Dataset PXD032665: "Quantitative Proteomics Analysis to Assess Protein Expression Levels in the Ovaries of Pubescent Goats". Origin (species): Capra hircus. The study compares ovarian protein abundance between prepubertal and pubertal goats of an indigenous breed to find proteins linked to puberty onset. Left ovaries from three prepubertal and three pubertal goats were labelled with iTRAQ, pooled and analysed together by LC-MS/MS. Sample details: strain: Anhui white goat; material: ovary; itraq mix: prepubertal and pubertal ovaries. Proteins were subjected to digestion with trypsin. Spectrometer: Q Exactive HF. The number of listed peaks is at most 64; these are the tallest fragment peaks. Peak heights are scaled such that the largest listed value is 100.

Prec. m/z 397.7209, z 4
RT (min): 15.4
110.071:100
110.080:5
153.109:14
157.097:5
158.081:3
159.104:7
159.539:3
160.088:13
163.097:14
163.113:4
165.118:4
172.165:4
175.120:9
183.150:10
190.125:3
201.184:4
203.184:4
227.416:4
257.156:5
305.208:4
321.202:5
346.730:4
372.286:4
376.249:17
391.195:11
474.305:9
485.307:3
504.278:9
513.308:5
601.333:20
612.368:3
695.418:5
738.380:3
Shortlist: {"[iTRAQ8plex]-AHVTHHPISER": "confident, 99%"}
Observed mass: 1586.854 Da | Residues the ladder does not order: T4-H5, S9-E10
Peak assignments: y1+ at 175.120, y3+ at 391.195, y4+ at 504.278, y5+ at 601.333, y6+ at 738.380, b1+ at 376.249, b2+ at 513.308, b2++ at 257.156, b3+ at 612.368, b4-H2O+ at 695.418, a2+ at 485.307, imm H at 110.071